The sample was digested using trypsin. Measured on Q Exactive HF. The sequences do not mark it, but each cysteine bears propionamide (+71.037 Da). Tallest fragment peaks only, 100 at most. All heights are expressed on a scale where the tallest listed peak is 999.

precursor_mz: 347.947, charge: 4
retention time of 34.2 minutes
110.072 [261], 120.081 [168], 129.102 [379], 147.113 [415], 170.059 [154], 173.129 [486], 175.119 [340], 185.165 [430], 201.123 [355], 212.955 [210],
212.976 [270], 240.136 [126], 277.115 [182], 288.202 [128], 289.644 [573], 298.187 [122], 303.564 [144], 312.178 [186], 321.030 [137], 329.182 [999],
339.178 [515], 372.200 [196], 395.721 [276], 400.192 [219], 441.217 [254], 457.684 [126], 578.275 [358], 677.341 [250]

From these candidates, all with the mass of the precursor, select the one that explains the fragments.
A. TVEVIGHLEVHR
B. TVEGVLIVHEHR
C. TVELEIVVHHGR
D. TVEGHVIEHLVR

Result: B, TVEGVLIVHEHR. Matched ions (b and y): 4 for A, 9 for B, 2 for C and 2 for D.

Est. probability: 0.99
Fragment assignments: y1 175.12 | y2 312.18 | y3 441.22 | y4 578.28 | y4++ 289.64 | y5 677.34 | y5++ 339.18 | y6++ 395.72 | b2 201.12 | a2 173.13 | immonium H 110.07